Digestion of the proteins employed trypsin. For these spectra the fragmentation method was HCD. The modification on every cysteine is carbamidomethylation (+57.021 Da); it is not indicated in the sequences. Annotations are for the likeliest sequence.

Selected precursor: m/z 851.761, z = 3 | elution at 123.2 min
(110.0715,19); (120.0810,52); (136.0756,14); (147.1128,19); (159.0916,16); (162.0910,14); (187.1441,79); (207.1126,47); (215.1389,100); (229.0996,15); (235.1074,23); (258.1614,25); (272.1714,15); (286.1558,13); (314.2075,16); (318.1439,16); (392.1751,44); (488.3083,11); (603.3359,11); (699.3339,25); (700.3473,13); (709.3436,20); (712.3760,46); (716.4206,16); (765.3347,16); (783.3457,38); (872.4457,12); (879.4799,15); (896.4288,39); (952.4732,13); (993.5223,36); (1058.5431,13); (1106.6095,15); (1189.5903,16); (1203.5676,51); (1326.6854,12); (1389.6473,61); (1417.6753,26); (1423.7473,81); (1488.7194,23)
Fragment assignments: 147.1128 y1; 488.3083 y4; 603.3359 y5; 716.4206 y6; 879.4799 y7; 993.5223 y8; 1106.6095 y9; 1326.6854 y11; 1423.7473 y12; 712.3760 y12 2+; 235.1074 b2; 872.4457 y15-NH3 2+; 207.1126 a2; 318.1439 internal-PGY; 110.0715 imm H; 120.0810 imm F; 136.0756 imm Y
What it could be:
  FSPTCTVSHIPGYINYLDELVK | very likely
Molecular formula: C117H177N27O35S
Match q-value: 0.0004
Observed mass: 2552.261 Da
Termini: one end was not made by the enzyme
Order not fixed by the main ion series: F1-S2, P3-I10, G12-Y13, E19-V21